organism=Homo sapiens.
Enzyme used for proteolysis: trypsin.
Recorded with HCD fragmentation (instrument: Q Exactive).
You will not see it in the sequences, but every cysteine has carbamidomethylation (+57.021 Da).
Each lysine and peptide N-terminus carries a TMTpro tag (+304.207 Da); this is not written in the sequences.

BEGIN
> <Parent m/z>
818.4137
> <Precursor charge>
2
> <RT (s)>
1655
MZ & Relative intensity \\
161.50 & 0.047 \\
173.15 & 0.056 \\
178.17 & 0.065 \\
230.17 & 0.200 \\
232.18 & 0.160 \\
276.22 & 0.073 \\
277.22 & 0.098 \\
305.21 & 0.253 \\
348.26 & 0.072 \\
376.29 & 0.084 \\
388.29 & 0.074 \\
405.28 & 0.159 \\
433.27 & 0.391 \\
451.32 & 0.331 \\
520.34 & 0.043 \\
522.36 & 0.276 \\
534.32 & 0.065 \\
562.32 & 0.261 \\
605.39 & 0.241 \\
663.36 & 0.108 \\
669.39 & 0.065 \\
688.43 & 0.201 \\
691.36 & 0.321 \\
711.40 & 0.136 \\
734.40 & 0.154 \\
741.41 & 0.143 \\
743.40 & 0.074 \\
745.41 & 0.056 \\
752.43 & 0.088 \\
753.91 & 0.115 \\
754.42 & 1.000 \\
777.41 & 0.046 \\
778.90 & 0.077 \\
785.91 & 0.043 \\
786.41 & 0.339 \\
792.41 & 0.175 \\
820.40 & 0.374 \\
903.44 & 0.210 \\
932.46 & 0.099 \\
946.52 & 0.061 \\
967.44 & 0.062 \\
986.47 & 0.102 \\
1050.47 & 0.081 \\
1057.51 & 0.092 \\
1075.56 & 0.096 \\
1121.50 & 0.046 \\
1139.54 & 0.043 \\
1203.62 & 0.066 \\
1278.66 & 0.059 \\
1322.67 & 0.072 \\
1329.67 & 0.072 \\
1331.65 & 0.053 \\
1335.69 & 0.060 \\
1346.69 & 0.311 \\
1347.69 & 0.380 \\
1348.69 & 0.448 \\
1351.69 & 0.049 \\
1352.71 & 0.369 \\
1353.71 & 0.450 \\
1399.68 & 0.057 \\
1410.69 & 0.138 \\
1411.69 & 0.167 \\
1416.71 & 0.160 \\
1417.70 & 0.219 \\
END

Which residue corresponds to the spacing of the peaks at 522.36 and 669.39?
The residue mass of methionine (M) with oxidation is 147.04, which matches the gap of 147.03.

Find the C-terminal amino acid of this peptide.
Lysine, written K.

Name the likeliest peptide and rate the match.
QEEEM(ox)M(ox)AK (very strong, 99%)

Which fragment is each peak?
mz,ion
433.27,b1
820.40,b4
786.41,prec-CH4SO²⁺
451.32,y1
691.36,b3
522.36,y2
562.32,b2
305.21,intact tag
605.39,y3-CH4SO
903.44,b5-CH4SO
792.41,a4
405.28,a1
663.36,a3
752.43,y4-CH4SO
1050.47,b6-CH4SO
669.39,y3
534.32,a2
967.44,b5
1121.50,b7-CH4SO

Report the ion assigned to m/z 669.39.
The ion observed at m/z 669.39 is y3. It represents the last 3 residues (MAK), charge 1+.

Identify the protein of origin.
Myosin-9 (MYH9, P35579), residues 843 to 850.

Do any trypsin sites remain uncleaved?
Zero missed sites.